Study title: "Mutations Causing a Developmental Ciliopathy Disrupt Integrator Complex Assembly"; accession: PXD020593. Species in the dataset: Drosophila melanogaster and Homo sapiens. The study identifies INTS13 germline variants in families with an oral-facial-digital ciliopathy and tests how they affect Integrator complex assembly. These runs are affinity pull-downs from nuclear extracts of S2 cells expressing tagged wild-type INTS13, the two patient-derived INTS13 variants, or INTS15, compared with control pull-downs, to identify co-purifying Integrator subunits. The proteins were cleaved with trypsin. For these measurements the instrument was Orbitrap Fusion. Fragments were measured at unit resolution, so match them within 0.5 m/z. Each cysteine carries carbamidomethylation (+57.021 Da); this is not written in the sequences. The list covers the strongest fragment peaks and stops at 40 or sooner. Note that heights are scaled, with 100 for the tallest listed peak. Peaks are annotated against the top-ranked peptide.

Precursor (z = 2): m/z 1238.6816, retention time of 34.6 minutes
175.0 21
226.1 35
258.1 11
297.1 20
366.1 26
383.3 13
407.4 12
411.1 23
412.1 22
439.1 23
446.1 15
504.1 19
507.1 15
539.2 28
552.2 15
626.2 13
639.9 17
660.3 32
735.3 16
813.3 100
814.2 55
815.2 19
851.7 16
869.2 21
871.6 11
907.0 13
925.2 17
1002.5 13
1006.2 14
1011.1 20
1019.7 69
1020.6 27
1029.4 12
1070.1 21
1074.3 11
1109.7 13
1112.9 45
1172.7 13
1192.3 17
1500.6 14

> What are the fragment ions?
175.0: y1
411.1: a4
439.1: b4
446.1: y4
660.3: y6
735.3: b7
871.6: y16^2
907.0: y17^2
1002.5: y9
1019.7: y19^2
1070.1: y20^2
1074.3: b10
1172.7: y11

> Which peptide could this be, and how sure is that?
(-17.03)-QIITPQANKPVMGIVQDTLTAVR, probability 0.99

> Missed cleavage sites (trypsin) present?
None were missed.

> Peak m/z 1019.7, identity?
m/z 1019.7 is due to y19^2, that is, the last 19 residues (PQANKPVMGIVQDTLTAVR), charge 2+.

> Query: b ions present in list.
b4, b7 and b10.

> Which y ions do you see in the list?
y1, y4, y6, y9, y11, y16, y17, y19 and y20.